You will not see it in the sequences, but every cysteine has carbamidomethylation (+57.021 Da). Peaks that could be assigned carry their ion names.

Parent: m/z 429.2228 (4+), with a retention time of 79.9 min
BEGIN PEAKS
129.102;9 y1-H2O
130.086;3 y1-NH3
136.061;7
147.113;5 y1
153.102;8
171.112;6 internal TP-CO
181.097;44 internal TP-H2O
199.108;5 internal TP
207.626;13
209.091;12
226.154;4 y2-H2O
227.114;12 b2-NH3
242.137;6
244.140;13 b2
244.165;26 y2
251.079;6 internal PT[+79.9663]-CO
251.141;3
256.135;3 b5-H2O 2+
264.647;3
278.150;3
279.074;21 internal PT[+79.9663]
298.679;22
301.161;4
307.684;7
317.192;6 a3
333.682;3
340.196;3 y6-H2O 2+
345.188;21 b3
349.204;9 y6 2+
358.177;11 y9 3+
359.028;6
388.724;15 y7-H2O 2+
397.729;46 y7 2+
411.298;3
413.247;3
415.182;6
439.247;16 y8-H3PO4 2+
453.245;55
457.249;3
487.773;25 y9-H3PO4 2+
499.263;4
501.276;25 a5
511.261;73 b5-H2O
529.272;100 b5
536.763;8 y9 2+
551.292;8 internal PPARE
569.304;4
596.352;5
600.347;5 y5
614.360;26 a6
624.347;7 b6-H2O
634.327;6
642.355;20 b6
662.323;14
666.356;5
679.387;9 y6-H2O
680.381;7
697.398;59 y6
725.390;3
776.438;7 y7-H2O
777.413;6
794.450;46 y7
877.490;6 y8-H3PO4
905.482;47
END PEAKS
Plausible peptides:
- SRTPSLPT[+79.9663]PPAREPK, probability 99%
PTMs: phosphorylation on T8 | Monoisotopic mass: 1712.8611 Da | Precursor error: +0.6 ppm | Matched intensity: 73% | Cleavages seen: 9 of 14 | Precursor neutral mass: 1712.862 Da | Stretches of unproven order: S1-R2, P4-S5, P7-T8, A11-E13

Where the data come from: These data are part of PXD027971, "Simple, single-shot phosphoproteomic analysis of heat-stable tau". Species in the dataset: Macaca mulatta and Rattus norvegicus. Sample conditions: material: dorsolateral prefrontal cortex; time: 15.5 years of age; age group: young; extract: heat-stable fraction, TiO2 phosphopeptide enrichment. Proteins were subjected to digestion with trypsin. Spectra were acquired on Q Exactive.